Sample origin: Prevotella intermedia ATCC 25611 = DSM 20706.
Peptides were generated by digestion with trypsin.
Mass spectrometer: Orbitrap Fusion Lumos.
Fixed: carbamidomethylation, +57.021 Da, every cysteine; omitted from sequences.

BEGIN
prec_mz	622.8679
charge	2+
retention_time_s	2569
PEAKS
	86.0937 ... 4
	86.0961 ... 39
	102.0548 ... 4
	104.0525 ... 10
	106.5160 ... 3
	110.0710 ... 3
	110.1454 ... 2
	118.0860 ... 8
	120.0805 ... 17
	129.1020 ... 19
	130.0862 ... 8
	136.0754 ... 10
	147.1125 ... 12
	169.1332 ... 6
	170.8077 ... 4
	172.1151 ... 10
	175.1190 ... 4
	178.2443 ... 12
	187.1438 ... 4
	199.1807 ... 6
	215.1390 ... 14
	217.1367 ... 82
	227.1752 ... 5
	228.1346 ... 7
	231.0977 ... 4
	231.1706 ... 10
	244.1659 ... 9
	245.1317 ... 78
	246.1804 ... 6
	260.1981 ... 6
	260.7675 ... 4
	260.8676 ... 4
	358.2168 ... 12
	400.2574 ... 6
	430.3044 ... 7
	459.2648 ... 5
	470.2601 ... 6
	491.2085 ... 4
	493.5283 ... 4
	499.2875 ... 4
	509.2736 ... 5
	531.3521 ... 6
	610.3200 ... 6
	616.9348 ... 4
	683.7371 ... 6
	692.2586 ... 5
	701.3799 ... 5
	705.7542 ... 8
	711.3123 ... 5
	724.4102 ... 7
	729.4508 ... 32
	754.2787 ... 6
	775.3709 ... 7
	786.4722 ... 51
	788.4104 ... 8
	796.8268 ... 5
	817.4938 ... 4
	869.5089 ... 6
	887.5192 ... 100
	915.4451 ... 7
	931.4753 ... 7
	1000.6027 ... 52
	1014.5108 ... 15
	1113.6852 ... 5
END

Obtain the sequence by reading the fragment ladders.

From precursor m/z 622.8679 and charge 2+, the neutral mass comes to 1243.721 Da.

y-ion series, C-terminus onward, starting at 19.018 (water plus a proton):
y1 147.1125: +128.0947 = K
y2 260.1981: +113.0856 = L/I
y4 430.3044: +170.1063 = a gap, perhaps A + V, or G + L/I
y5 531.3521: +101.0477 = T
y7 729.4508: +198.0987 = a gap, perhaps P + T
y8 786.4722: +57.0214 = G
y9 887.5192: +101.0470 = T
y10 1000.6027: +113.0835 = L/I
y11 1113.6852: +113.0825 = L/I
From the last y ion to the intact peptide (MH+): 131.04 = M

The b ladder begins at 1.007 (a proton) and is read from the N-terminus:
b2 245.1317: +244.1244 = a gap, perhaps F + P, or L/I + M
b3 358.2168: +113.0851 = L/I
b4 459.2648: +101.0480 = T

These singly charged ions give only part of the sequence: MLLTG<198.0987>T<170.1063>LK. Leu and Ile weigh the same, so both are written L.

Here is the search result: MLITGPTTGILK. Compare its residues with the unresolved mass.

Gap 198.0987 -> PT (198.100)
Gap 170.1063 -> GI (170.106)
Calculated mass 1243.721 Da; observed 1243.721 Da.

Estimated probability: 0.99
Labelled peaks: immonium L/I at 86.0961, immonium M at 104.0525, y_1-H2O+ at 129.1020, y_1-NH3+ at 130.0862, y_1+ at 147.1125, int(IT-CO) at 187.1438, int(LI-CO) at 199.1807, int(IT) at 215.1390, a_2+ at 217.1367, int(LI) at 227.1752, b_2+ at 245.1317, y_2+ at 260.1981, b_3+ at 358.2168, y_4+ at 430.3044, b_4+ at 459.2648, int(PTTGI) at 470.2601, y_5+ at 531.3521, y_7+ at 729.4508, y_8+ at 786.4722, y_9-H2O+ at 869.5089, y_9+ at 887.5192, y_10+ at 1000.6027, y_11+ at 1113.6852